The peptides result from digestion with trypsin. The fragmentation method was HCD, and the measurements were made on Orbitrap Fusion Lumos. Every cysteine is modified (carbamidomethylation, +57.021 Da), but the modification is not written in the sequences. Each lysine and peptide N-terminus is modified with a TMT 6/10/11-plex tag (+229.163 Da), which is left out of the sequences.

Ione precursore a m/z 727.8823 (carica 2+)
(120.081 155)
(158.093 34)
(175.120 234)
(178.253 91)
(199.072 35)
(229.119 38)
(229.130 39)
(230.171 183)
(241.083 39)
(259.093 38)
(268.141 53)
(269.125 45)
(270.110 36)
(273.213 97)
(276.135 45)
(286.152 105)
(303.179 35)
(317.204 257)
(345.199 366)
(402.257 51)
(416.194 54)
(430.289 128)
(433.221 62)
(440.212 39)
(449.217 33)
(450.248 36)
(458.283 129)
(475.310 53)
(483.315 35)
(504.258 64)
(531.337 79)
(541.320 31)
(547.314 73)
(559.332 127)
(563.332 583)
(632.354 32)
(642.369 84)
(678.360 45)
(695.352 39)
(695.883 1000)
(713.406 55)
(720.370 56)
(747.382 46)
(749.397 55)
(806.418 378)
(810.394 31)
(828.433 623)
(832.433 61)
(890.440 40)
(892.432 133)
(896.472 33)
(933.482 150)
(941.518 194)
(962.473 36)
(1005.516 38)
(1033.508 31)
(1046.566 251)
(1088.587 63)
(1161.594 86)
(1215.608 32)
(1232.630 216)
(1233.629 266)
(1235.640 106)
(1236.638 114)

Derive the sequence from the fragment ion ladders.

A precursor at m/z 727.8823 with charge 2+ means a neutral mass of 1453.750 Da.

Reading from the C-terminal end, the y series starts at water plus a proton (19.018):
y1 175.120: +156.102 = R
y2 303.179: +128.059 = Q
y3 450.248: +147.069 = F
y4 563.332: +113.084 = L/I
y5 678.360: +115.028 = D
y6 749.397: +71.037 = A
Whole peptide (MH+) minus the last y ion: 705.36 = a gap (residues unknown)

b ladder from the N-terminus, baseline proton = 1.007:
b1 345.199: +344.192 = D with the terminal +229.16
b2 458.283: +113.084 = L/I
b3 559.332: +101.049 = T
b ion 892.432: +333.100 = a gap (could be M(+15.99) + W, in either order)
b ion 1005.516: +113.084 = L/I
Final b -> MH+ less water: 431.23 = a gap (residues unknown)

Joining the ladders at b 559.332 and y 749.397: 147.04 = M(+15.99)

The peptide in the match is DITM[Oxidation]ADLFQR, at 1453.744 Da by calculation. The steps do not tell L from I, so the letters chosen there are not shown by the ladders.

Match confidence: high, 99%
Peak labels: 120.081 -> imm(F); 158.093 -> y1-NH3; 175.120 -> y1; 230.171 -> cleaved tag; 286.152 -> y2-NH3; 303.179 -> y2; 317.204 -> a1; 345.199 -> b1; 430.289 -> a2; 433.221 -> y3-NH3; 440.212 -> y7-NH3++; 450.248 -> y3; 458.283 -> b2; 531.337 -> a3; 541.320 -> b3-H2O; 559.332 -> b3; 563.332 -> y4; 642.369 -> b4-CH4SO; 678.360 -> y5; 695.883 -> p-CH4SO++; 713.406 -> b5-CH4SO; 749.397 -> y6; 828.433 -> b6-CH4SO; 832.433 -> y7-CH4SO; 892.432 -> b6; 933.482 -> y8-CH4SO; 941.518 -> b7-CH4SO; 1005.516 -> b7; 1046.566 -> y9-CH4SO; 1088.587 -> b8-CH4SO